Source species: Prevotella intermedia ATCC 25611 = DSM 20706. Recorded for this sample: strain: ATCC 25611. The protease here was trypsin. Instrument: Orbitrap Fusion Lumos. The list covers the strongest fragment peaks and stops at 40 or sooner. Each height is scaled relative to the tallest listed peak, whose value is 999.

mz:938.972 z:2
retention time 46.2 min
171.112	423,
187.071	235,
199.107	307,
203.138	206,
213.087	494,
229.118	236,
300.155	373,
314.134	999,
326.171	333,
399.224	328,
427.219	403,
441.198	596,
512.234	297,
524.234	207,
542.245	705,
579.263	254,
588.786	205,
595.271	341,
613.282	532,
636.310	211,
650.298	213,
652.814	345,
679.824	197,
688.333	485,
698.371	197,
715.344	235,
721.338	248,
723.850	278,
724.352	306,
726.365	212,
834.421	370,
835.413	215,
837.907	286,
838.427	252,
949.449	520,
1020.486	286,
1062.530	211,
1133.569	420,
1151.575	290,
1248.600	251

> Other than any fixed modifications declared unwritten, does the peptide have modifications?
No, nothing to report.

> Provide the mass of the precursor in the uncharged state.
From (m/z − 1.00728) × 2 we get 1875.929 Da.

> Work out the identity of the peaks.
203.138 → y2
1151.575 → y11
199.107 → b2
314.134 → b3
427.219 → b4
542.245 → b5
613.282 → b6
726.365 → b7
588.786 → b11++
652.814 → b12++
688.333 → b13++
723.850 → b14++
837.907 → b16++
300.155 → y3-H2O
1133.569 → y11-H2O
524.234 → b5-H2O
595.271 → b6-H2O
679.824 → b13-NH3++
715.344 → b14-NH3++
171.112 → a2
399.224 → a4
698.371 → a7
187.071 → internal DA
213.087 → internal PD
229.118 → internal DL
326.171 → internal PDL
441.198 → internal PDLD
512.234 → internal PDLDA
724.352 → b14++ isotope

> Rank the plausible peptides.
TPDLDAINAQHQAALDAL
Confidence in the match: secure

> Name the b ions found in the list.
b2, b3, b4, b5, b6, b7, b11, b12, b13, b14 and b16.

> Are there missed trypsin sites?
Count: 0.

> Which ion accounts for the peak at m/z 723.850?
At m/z 723.850 the ion is b14++, which denotes the first 14 residues (TPDLDAINAQHQAA), charge 2+.

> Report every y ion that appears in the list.
y2 and y11.